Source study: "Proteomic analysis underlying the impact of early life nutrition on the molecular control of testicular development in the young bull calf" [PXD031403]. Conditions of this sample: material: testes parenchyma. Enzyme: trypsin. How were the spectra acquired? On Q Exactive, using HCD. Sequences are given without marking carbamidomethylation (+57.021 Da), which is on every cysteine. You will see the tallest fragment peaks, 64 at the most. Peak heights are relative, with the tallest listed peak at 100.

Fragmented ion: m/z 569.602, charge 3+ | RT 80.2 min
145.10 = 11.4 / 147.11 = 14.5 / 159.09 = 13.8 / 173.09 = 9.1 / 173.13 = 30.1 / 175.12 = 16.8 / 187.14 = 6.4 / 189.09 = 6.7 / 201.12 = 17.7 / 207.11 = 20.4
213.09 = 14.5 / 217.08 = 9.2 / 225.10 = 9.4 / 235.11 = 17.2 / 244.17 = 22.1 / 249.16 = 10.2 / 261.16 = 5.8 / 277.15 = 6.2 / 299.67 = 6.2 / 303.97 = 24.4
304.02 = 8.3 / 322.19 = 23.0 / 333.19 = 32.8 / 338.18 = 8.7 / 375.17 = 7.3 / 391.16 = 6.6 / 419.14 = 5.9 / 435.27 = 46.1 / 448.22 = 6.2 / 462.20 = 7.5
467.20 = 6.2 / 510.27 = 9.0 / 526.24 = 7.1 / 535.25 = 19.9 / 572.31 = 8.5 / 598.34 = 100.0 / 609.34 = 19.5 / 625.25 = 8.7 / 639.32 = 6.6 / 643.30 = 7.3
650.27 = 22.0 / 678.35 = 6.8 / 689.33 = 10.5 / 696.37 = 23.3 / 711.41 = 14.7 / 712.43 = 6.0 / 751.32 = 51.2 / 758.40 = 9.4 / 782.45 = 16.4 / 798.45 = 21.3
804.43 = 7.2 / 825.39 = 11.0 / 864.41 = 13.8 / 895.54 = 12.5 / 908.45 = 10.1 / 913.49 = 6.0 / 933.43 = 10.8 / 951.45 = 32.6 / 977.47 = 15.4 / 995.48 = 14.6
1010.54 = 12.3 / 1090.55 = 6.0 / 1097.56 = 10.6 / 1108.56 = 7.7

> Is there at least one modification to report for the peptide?
Modifications to report: none.

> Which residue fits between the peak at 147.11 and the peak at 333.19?
The match is tryptophan (W): gap 186.08, residue mass 186.08.

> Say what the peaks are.
147.11 → y1 +K
333.19 → y2 +W
448.22 → y3 +D
535.25 → y4 +S
650.27 → y5 +D
751.32 → y6 +T
864.41 → y7 +L
951.45 → y8 +S
235.11 → b2 +YA
933.43 → y8-H2O
375.17 → b4-H2O
462.20 → b5-H2O
625.25 → b6-H2O
207.11 → a2
419.14 → int TDSD
159.09 → imm W

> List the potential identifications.
YAASSYLSLTDSDWK
Posterior probability: 0.99
Probably mixed in: ATISHVSPDSLYLFR (3+, m/z 569.30): b2 173.09, y1 175.12, y2 322.19, y3 435.27, b5 510.27, y4 598.34, b6 609.34, b7 696.37, y5 711.41, y6 798.45, b9 908.45, b10 995.48, y9 1097.56, b11 1108.56